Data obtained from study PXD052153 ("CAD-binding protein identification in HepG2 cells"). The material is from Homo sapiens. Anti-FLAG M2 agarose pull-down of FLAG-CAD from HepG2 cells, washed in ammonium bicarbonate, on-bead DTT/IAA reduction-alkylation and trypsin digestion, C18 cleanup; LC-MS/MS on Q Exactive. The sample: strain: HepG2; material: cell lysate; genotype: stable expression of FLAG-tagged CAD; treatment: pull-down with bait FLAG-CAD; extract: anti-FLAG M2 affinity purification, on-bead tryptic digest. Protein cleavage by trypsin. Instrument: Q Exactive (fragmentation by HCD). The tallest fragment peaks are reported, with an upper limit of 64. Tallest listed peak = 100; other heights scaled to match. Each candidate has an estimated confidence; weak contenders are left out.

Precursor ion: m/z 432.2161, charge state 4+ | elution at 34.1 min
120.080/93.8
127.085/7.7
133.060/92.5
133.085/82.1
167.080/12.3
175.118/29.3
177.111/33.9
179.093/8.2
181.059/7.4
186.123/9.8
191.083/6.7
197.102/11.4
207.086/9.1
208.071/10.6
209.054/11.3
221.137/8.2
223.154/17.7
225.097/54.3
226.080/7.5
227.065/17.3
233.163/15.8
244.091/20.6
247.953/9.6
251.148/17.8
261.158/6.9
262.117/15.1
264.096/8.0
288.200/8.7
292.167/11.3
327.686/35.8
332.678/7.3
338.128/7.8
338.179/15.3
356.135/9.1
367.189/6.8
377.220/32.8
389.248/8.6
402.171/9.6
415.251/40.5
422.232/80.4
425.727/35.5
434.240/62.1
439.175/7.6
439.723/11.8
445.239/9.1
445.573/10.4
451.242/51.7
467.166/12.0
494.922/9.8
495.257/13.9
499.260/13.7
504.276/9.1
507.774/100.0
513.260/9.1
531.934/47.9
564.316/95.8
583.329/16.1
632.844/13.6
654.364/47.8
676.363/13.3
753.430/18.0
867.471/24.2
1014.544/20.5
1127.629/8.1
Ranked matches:
1. DQMSHLFNVAH(+57.02)TLR, probability 0.90
PTMs: carbamidomethylation on H11
Elemental formula: C74H116N24O22S
Precursor error: -3.7 ppm
Matched intensity: 69%
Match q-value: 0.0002
Species: Homo sapiens
Fragment annotation:
120.080/93.8 = imm F
127.085/7.7 = none
133.060/92.5 = none
133.085/82.1 = none
167.080/12.3 = none
175.118/29.3 = y1
177.111/33.9 = none
179.093/8.2 = none
181.059/7.4 = none
186.123/9.8 = y3-H2O++
191.083/6.7 = none
197.102/11.4 = internal-SH-CO
207.086/9.1 = internal-SH-H2O
208.071/10.6 = none
209.054/11.3 = none
221.137/8.2 = none
223.154/17.7 = internal-HL-CO
225.097/54.3 = internal-SH
226.080/7.5 = b2-H2O
227.065/17.3 = b2-NH3
233.163/15.8 = internal-LF-CO
244.091/20.6 = b2
247.953/9.6 = none
251.148/17.8 = internal-HL
261.158/6.9 = internal-LF
262.117/15.1 = internal-FN
264.096/8.0 = none
288.200/8.7 = y2
292.167/11.3 = y4++
327.686/35.8 = y5++
332.678/7.3 = none
338.128/7.8 = internal-MSH-H2O
338.179/15.3 = internal-SHL
356.135/9.1 = internal-MSH
367.189/6.8 = none
377.220/32.8 = y6++
389.248/8.6 = y3
402.171/9.6 = none
415.251/40.5 = none
422.232/80.4 = y10+++
425.727/35.5 = y7-NH3++
434.240/62.1 = y7++
439.175/7.6 = none
439.723/11.8 = none
445.239/9.1 = none
445.573/10.4 = none
451.242/51.7 = y11+++
467.166/12.0 = none
494.922/9.8 = y12+++
495.257/13.9 = y12+++ iso1
499.260/13.7 = y8-NH3++
504.276/9.1 = none
507.774/100.0 = y8++
513.260/9.1 = none
531.934/47.9 = none
564.316/95.8 = y9++
583.329/16.1 = y4
632.844/13.6 = y10++
654.364/47.8 = y5
676.363/13.3 = y11++
753.430/18.0 = y6
867.471/24.2 = y7
1014.544/20.5 = y8
1127.629/8.1 = y9